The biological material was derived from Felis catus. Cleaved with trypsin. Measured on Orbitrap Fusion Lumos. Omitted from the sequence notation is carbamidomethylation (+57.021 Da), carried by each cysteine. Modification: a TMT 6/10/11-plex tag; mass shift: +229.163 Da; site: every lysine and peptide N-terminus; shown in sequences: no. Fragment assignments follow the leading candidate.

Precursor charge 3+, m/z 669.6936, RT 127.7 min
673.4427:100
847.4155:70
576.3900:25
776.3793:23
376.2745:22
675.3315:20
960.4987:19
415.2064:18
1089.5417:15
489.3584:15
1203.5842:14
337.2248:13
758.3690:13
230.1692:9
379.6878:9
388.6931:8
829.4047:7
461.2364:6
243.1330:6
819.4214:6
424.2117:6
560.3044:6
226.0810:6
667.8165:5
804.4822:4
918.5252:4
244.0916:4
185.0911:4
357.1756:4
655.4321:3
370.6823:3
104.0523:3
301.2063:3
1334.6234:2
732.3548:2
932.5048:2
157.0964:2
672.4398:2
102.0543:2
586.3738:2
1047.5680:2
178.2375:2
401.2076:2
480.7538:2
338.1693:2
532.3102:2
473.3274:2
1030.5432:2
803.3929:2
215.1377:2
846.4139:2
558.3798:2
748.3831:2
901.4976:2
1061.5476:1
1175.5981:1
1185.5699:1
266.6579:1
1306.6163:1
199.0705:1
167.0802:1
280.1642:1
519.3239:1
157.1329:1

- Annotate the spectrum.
    376.2745 y1+
  489.3584 y2+
  576.3900 y3+
  673.4427 y4+
  337.2248 y4++
  804.4822 y5+
  918.5252 y6+
  1047.5680 y7+
  301.2063 b1+
  461.2364 b2+
  560.3044 b3+
  675.3315 b4+
  776.3793 b5+
  847.4155 b6+
  960.4987 b7+
  1089.5417 b8+
  1203.5842 b9+
  1334.6234 b10+
  558.3798 y3-H2O+
  655.4321 y4-H2O+
  901.4976 y6-NH3+
  1030.5432 y7-NH3+
  758.3690 b5-H2O+
  829.4047 b6-H2O+
  1185.5699 b9-H2O+
  532.3102 a3+
  748.3831 a5+
  819.4214 a6+
  932.5048 a7+
  1061.5476 a8+
  157.0964 internal-PS-CO
  167.0802 internal-PS-H2O
  185.0911 internal-PS
  215.1377 internal-LE-CO
  226.0810 internal-EN-H2O
  243.1330 internal-LE
  244.0916 internal-EN
  357.1756 internal-LEN
  102.0543 imm E
  104.0523 imm M
  230.1692 cleaved tag

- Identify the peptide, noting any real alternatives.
  1. ACVDTALENMPSLK - very strong, 99%

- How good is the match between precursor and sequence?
  The m/z calculates to 669.6934, so the error is +0.4 ppm.

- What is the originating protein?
  Fatty acid synthase (FASN, A0ABI7YDG3), residues 1381 to 1394.

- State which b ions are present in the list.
  b1, b2, b3, b4, b5, b6, b7, b8, b9 and b10.

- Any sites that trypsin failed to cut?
  No.